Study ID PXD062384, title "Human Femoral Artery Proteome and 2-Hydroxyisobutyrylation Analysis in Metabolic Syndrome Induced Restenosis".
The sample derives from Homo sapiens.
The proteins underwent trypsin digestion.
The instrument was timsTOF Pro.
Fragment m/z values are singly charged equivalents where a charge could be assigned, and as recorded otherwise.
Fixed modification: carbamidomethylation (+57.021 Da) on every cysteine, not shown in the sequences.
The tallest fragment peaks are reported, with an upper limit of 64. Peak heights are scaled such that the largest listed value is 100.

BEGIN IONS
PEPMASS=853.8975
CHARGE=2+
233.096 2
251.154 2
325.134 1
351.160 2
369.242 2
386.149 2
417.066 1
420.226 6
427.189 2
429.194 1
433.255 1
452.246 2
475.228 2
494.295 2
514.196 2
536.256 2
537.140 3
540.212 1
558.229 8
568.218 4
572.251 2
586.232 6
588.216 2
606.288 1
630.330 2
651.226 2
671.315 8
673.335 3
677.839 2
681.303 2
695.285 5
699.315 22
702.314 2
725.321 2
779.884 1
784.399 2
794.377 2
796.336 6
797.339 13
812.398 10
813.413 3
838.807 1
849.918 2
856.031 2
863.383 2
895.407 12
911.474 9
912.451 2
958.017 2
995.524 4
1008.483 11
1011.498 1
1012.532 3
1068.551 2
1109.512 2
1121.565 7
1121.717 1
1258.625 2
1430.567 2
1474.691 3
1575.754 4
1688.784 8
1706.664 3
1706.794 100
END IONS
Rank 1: MTESHLLVTCDCLK
Assignment confidence: secure
PTMs: only the fixed ones | Theoretical neutral mass: 1705.7837 Da | Error: -1.9 ppm | Bond coverage: 10 of 13 | Protein match: DCC-interacting protein 13-alpha (APPL1, Q9UKG1) | Organism: Homo sapiens
What each peak is: y(3) 420.23, y(5) 695.29, y(6) 796.34, y(7) 895.41, y(8) 1008.48, y(9) 1121.57, y(10) 1258.63, y(11)++ 673.34, y(12) 1474.69, y(13) 1575.75, b(2) 233.10, b(5) 586.23, b(6) 699.32, b(7) 812.40, b(8) 911.47, b(9) 1012.53, b(5)-H2O 568.22, b(6)-H2O 681.30, b(7)-H2O 794.38, a(6) 671.32, a(7) 784.40, parent 1706.79, int TCDC 537.14